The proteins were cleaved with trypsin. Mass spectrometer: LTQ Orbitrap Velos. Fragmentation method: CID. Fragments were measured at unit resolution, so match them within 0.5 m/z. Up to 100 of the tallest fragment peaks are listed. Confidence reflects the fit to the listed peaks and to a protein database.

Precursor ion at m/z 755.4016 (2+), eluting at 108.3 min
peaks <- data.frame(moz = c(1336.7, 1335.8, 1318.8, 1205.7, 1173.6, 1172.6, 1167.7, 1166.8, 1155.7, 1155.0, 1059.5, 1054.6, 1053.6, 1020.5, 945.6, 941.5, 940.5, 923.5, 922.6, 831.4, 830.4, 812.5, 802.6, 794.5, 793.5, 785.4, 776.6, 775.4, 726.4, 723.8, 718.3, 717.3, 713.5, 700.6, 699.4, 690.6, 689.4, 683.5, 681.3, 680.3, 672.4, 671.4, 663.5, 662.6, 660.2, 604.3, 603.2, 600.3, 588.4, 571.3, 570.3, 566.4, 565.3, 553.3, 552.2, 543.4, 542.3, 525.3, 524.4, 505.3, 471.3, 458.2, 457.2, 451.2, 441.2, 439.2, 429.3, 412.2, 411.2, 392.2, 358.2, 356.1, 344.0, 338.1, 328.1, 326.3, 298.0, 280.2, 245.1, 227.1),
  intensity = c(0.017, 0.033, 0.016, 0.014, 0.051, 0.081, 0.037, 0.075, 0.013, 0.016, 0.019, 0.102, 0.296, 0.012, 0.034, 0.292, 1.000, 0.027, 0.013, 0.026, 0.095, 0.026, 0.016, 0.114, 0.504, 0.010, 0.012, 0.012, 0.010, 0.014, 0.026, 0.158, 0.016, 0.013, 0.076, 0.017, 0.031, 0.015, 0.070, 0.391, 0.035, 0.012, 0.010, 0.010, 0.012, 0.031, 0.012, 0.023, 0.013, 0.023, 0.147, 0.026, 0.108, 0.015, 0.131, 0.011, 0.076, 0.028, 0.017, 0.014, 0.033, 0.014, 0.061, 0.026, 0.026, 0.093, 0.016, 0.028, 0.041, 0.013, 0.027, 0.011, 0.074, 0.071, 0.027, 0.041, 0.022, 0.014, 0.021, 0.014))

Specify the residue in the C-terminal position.
Arginine [R].

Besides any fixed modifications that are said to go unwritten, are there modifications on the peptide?
No, nothing to report.

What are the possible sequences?
EDVLLFIDNIYR
Confidence in the match: firm, 99%

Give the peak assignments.
b2+ 245.1
b3-H2O+ 326.3
y2+ 338.1
b3+ 344.0
b4-H2O+ 439.2
y3+ 451.2
b4+ 457.2
b4+ isotope 458.2
a5+ 542.3
b5-H2O+ 552.2
b5-H2O+ isotope 553.3
y4+ 565.3
y4+ isotope 566.4
b5+ 570.3
b5+ isotope 571.3
y5+ 680.3
y5+ isotope 681.3
a6+ 689.4
b6-H2O+ 699.4
b6+ 717.3
b6+ isotope 718.3
y6+ 793.5
y6+ isotope 794.5
b7-H2O+ 812.5
b7+ 830.4
b7+ isotope 831.4
y7-NH3+ 923.5
y7+ 940.5
y7+ isotope 941.5
b8+ 945.6
y8+ 1053.6
y8+ isotope 1054.6
y9+ 1166.8
y9+ isotope 1167.7
b10+ 1172.6
b10+ isotope 1173.6

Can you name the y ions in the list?
y2, y3, y4, y5, y6, y7, y8 and y9.

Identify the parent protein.
F0F1 ATP synthase subunit beta (FEF30_02980, A0ABD4SXH8, Mesomycoplasma hyopneumoniae), residues 235 to 246 (shared; other genes: 3).

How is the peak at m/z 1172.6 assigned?
Peak m/z 1172.6 -> b10+: the first 10 residues (EDVLLFIDNI), charge 1+.

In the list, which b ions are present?
b2, b3, b4, b5, b6, b7, b8 and b10.